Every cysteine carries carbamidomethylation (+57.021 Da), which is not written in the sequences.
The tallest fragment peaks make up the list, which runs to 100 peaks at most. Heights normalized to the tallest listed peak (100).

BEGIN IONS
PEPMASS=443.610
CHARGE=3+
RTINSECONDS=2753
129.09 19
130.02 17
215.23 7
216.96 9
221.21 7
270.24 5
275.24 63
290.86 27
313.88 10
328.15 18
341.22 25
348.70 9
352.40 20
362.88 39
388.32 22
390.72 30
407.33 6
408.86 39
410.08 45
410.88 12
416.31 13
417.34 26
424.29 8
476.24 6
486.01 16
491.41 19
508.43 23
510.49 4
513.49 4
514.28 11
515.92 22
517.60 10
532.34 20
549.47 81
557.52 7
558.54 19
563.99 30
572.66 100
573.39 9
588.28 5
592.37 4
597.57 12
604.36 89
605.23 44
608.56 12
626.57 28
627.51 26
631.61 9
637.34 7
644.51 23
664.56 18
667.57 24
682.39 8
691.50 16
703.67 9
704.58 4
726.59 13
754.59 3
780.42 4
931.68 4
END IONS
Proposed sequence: GKIVDLVSELKK
Confidence in the match: secure
PTMs: none
Source protein: Kallistatin (SERPINA4, P29622)
Taxon: Homo sapiens
Peaks accounted for: y2+ 275.24, y3+ 388.32, y4+ 517.60, y5+ 604.36, y6++ 352.40, y7++ 408.86, y8+ 931.68, y9++ 515.92, y10++ 572.66, b5+ 513.49, b6+ 626.57, b6++ 313.88, y1-H2O+ 129.09, y5+ 13C 605.23

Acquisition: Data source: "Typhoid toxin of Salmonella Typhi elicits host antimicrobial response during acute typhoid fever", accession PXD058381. In terms of species, the sample is from Homo sapiens. Sample conditions: material: blood plasma, immunodepleted of 14 abundant proteins. Enzyme: trypsin. Instrument: LTQ Orbitrap Elite, CID. Low-resolution MS/MS; allow 0.5 m/z on fragment masses.